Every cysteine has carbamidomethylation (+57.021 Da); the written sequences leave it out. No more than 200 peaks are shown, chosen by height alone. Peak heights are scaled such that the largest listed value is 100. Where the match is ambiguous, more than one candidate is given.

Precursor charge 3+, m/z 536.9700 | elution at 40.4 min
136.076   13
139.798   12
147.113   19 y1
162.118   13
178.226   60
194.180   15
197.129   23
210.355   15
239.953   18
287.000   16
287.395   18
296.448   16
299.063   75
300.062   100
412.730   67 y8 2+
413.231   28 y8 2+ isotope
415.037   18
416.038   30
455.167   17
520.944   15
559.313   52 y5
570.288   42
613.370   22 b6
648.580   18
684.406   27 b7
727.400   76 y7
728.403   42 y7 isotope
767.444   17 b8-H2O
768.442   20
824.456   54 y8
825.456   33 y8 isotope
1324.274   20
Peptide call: KVNSALATPPAPEVSK (prob. 90%)
Molecular formula: C71H121N19O23
Theoretical neutral mass: 1607.8883 Da
Explained intensity: 43%
Source protein: Serine-repeat antigen protein 3 (SERA3, A0A509AC44)
Residues: 160-175
Measured neutral mass: 1607.888 Da

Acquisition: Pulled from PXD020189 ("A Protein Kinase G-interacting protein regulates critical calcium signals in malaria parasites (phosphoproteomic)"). Organism: Plasmodium berghei ANKA. The study examines how the cGMP-dependent protein kinase PKG controls calcium signals in malaria parasites through its partner protein ICM1. Phosphoproteomic analysis in Plasmodium berghei gametocytes maps a densely phosphorylated ICM1 region whose phosphorylation depends on PKG activity. Protein cleavage by trypsin. Data acquired on Orbitrap Fusion Lumos.